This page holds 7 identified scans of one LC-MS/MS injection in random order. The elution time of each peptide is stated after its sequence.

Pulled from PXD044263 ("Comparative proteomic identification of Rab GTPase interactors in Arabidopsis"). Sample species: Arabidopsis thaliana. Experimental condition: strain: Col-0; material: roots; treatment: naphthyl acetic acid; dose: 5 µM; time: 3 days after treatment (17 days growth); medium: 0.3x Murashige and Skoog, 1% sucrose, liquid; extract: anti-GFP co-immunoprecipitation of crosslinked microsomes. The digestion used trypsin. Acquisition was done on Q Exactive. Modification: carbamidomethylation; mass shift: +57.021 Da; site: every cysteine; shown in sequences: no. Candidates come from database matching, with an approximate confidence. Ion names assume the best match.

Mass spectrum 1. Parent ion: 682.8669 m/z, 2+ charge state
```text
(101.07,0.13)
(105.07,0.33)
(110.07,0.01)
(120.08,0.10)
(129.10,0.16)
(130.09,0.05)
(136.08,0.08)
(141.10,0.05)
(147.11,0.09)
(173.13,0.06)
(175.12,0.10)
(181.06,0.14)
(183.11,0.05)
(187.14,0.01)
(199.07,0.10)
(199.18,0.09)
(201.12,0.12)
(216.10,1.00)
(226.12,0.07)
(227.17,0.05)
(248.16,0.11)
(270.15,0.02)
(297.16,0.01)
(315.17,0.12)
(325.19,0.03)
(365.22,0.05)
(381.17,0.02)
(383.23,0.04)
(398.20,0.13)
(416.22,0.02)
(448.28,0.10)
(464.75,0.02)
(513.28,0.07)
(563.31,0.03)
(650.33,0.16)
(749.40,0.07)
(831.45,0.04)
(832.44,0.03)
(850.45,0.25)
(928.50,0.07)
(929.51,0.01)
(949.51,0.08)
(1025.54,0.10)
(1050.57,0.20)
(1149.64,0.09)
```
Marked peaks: 147.11 = y(1)+ +K; 248.16 = y(2)+ +T; 448.28 = y(4)+ +SI; 563.31 = y(5)+ +D; 650.33 = y(6)+ +S; 749.40 = y(7)+ +V; 850.45 = y(8)+ +T; 949.51 = y(9)+ +V; 1050.57 = y(10)+ +T; 1149.64 = y(11)+ +V; 216.10 = b(2)+ +SQ; 315.17 = b(3)+ +V; 416.22 = b(4)+ +T; 129.10 = y(1)-H2O+; 130.09 = y(1)-NH3+; 832.44 = y(8)-H2O+; 199.07 = b(2)-NH3+; 297.16 = b(3)-H2O+; 398.20 = b(4)-H2O+; 173.13 = int. VT-CO; 183.11 = int. VT-H2O; 201.12 = int. VT; 101.07 = immonium Q
Ranked matches:
#1 SQVTVTVSDSITK [near certain, 99%]
RT: 46.9 min

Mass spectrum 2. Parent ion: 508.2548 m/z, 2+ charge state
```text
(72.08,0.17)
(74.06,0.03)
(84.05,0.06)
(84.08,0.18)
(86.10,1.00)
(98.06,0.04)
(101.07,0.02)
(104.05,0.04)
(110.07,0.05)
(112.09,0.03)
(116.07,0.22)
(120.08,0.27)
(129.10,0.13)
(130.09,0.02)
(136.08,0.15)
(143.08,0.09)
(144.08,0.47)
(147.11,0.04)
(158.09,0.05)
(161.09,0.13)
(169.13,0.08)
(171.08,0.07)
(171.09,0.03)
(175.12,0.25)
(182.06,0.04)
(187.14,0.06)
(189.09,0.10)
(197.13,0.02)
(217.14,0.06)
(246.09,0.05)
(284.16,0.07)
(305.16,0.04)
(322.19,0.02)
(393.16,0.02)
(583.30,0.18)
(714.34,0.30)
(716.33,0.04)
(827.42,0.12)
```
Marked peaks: 175.12 = y(1)+ +R; 322.19 = y(2)+ +F; 583.30 = y(4)+ +NF; 714.34 = y(5)+ +M; 827.42 = y(6)+ +I; 189.09 = b(2)+ +ST; 158.09 = y(1)-NH3+; 305.16 = y(2)-NH3+; 171.08 = b(2)-H2O+; 284.16 = b(3)-H2O+; 161.09 = a(2)+; 246.09 = int. MN; 393.16 = int. MNF; 74.06 = immonium T; 86.10 = immonium L/I; 104.05 = immonium M; 112.09 = immonium R-NH3; 120.08 = immonium F
Ranked matches:
#1 STIMNFFR [near certain, 99%]
RT: 70.9 min

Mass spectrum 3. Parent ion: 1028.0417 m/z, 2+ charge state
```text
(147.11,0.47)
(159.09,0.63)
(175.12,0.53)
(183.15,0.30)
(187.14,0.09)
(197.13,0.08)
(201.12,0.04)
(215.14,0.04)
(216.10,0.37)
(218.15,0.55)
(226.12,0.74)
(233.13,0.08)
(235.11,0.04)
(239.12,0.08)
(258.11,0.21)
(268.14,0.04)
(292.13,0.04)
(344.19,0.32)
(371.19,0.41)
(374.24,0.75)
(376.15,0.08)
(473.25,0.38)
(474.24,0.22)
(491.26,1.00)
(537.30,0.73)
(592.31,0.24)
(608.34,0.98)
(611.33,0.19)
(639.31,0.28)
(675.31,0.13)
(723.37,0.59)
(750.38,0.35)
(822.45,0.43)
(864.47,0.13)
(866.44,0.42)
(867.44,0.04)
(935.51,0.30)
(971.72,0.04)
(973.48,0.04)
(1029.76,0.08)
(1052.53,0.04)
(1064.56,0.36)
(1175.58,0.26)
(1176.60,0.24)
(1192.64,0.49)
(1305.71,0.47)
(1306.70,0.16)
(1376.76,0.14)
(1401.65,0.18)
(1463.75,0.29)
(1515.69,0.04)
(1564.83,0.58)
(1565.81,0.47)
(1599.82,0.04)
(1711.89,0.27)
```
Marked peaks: 147.11 = y(1)+ +K; 218.15 = y(2)+ +A; 374.24 = y(4)+ +GV; 537.30 = y(5)+ +Y; 608.34 = y(6)+ +A; 723.37 = y(7)+ +D; 822.45 = y(8)+ +V; 935.51 = y(9)+ +I; 1064.56 = y(10)+ +E; 1192.64 = y(11)+ +Q; 1305.71 = y(12)+ +I; 1376.76 = y(13)+ +A; 1463.75 = y(14)+ +S; 1564.83 = y(15)+ +T; 1711.89 = y(16)+ +F; 216.10 = b(2)+ +TN; 344.19 = b(3)+ +K; 491.26 = b(4)+ +F; 592.31 = b(5)+ +T; 750.38 = b(7)+ +SA; 201.12 = y(2)-NH3+; 1175.58 = y(11)-NH3+; 473.25 = b(4)-H2O+; 474.24 = b(4)-NH3+; 235.11 = int. AY; 258.11 = int. QE; 292.13 = int. AYG; 371.19 = int. IQE
Ranked matches:
#1 TNKFTSAIQEIVDAYGVAK [near certain, 99%]
RT: 91.7 min

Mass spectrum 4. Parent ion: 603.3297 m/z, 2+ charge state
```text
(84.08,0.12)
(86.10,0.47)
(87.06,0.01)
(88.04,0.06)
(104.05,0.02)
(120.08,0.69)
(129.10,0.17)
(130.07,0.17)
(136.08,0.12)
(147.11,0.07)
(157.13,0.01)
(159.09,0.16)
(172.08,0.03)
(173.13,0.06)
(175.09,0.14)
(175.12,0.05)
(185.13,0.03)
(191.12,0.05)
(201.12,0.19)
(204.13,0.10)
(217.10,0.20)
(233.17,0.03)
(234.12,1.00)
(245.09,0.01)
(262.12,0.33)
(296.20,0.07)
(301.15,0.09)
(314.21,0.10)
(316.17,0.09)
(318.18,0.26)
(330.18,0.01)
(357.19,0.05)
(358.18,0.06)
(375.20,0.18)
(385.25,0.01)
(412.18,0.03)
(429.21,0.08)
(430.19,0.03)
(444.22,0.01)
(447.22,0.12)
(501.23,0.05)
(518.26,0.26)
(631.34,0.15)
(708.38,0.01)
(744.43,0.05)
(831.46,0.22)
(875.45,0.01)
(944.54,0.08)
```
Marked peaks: 147.11 = y(1)+ +K; 204.13 = y(2)+ +G; 318.18 = y(3)+ +N; 447.22 = y(4)+ +E; 518.26 = y(5)+ +A; 631.34 = y(6)+ +L; 744.43 = y(7)+ +L; 831.46 = y(8)+ +S; 944.54 = y(9)+ +L; 262.12 = b(2)+ +NF; 375.20 = b(3)+ +L; 129.10 = y(1)-H2O+; 301.15 = y(3)-NH3+; 429.21 = y(4)-H2O+; 430.19 = y(4)-NH3+; 501.23 = y(5)-NH3+; 245.09 = b(2)-NH3+; 357.19 = b(3)-H2O+; 358.18 = b(3)-NH3+; 444.22 = b(4)-H2O+; 87.06 = a(1)+; 234.12 = a(2)+; 157.13 = int. LA-CO; 173.13 = int. LS-CO; 185.13 = int. LA; 201.12 = int. LS; 296.20 = int. LSL-H2O; 314.21 = int. LSL; 385.25 = int. SLLA; 84.08 = immonium K-NH3; 86.10 = immonium L/I; 120.08 = immonium F
Ranked matches:
#1 NFLSLLAENGK [near certain, 99%]
RT: 75.0 min

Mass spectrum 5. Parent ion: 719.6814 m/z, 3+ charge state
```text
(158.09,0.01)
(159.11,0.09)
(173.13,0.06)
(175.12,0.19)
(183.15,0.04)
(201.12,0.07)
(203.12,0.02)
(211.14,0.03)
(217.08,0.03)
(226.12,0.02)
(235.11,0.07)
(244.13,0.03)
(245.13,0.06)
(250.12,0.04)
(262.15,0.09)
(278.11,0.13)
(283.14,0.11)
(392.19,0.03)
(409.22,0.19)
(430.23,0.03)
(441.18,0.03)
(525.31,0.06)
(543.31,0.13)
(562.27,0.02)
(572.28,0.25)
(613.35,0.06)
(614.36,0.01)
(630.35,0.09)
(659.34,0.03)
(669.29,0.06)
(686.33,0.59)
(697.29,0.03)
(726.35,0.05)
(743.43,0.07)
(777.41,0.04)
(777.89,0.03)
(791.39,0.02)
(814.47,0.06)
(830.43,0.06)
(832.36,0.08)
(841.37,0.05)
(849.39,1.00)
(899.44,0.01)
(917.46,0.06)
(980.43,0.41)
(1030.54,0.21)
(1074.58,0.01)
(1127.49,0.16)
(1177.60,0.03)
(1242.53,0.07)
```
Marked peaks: 175.12 = y(1)+ +R; 262.15 = y(2)+ +S; 409.22 = y(3)+ +F; 572.28 = y(4)+ +Y; 686.33 = y(5)+ +N; 849.39 = y(6)+ +Y; 980.43 = y(7)+ +M; 1127.49 = y(8)+ +F; 1242.53 = y(9)+ +D; 201.12 = b(2)+ +IS; 543.31 = b(5)+ +DKV; 630.35 = b(6)+ +S; 743.43 = b(7)+ +L; 814.47 = b(8)+ +A; 1030.54 = b(10)+ +TD; 1177.60 = b(11)+ +F; 158.09 = y(1)-NH3+; 245.13 = y(2)-NH3+; 392.19 = y(3)-NH3+; 669.29 = y(5)-NH3+; 832.36 = y(6)-NH3+; 525.31 = b(5)-H2O+; 173.13 = a(2)+; 217.08 = int. TD; 235.11 = int. FS; 244.13 = int. DK; 250.12 = int. YN-CO; 278.11 = int. YN; 441.18 = int. YNY
Ranked matches:
#1 ISDKVSLATDFMYNYFSR [near certain, 99%]
RT: 89.5 min

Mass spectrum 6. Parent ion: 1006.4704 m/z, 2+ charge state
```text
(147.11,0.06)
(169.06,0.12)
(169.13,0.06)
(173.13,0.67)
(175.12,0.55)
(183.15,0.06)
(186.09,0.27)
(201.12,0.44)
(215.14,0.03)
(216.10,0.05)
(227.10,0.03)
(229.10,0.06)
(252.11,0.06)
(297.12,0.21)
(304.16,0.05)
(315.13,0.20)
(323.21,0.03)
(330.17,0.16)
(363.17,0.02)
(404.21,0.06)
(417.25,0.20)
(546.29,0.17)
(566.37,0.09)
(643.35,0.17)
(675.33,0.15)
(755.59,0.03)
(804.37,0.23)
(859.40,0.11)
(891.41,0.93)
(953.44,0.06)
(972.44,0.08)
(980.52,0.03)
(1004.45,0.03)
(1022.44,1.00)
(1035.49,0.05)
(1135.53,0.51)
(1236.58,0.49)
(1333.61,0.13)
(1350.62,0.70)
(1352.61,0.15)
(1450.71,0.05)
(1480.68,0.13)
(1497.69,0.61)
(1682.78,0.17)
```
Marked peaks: 175.12 = y(1)+ +R; 304.16 = y(2)+ +E; 417.25 = y(3)+ +L; 546.29 = y(4)+ +E; 675.33 = y(5)+ +E; 804.37 = y(6)+ +E; 891.41 = y(7)+ +S; 1022.44 = y(8)+ +M; 1135.53 = y(9)+ +L; 1236.58 = y(10)+ +T; 1350.62 = y(11)+ +N; 1497.69 = y(12)+ +F; 1682.78 = y(14)+ +GQ; 201.12 = b(2)+ +SL; 330.17 = b(3)+ +E; 1004.45 = y(8)-H2O+; 1333.61 = y(11)-NH3+; 1480.68 = y(12)-NH3+; 859.40 = b(8)-H2O+; 173.13 = a(2)+; 186.09 = int. GQ; 215.14 = int. TL; 216.10 = int. NT; 297.12 = int. EGQ-H2O; 315.13 = int. EGQ
Ranked matches:
#1 SLEGQFNTLMSEEELER [near certain, 99%]
RT: 82.5 min

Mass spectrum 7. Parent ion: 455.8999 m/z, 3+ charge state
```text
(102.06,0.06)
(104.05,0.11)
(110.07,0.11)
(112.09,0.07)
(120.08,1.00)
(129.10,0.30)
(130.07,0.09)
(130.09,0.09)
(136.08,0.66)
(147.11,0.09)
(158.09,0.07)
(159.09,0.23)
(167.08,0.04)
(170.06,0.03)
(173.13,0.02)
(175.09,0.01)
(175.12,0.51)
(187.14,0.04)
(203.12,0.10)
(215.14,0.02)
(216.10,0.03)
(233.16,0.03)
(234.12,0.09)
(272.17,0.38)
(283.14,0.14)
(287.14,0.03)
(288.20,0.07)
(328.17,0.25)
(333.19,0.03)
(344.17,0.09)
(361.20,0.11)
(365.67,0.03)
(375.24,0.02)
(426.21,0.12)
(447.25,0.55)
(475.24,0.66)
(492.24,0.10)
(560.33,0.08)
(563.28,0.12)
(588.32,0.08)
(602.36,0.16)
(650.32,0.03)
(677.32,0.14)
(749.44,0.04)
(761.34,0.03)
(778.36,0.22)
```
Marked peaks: 175.12 = y(1)+ +R; 361.20 = y(2)+ +W; 492.24 = y(3)+ +M; 563.28 = y(4)+ +A; 677.32 = y(5)+ +N; 778.36 = y(6)+ +T; 328.17 = b(3)+ +RGN; 475.24 = b(4)+ +F; 588.32 = b(5)+ +I; 158.09 = y(1)-NH3+; 344.17 = y(2)-NH3+; 761.34 = y(6)-NH3+; 447.25 = a(4)+; 560.33 = a(5)+; 187.14 = int. IT-CO; 215.14 = int. IT; 216.10 = int. TN; 287.14 = int. TNA; 104.05 = immonium M; 112.09 = immonium R-NH3; 120.08 = immonium F; 159.09 = immonium W
Ranked matches:
#1 RGNFITNAMWR [near certain, 99%]
RT: 59.5 min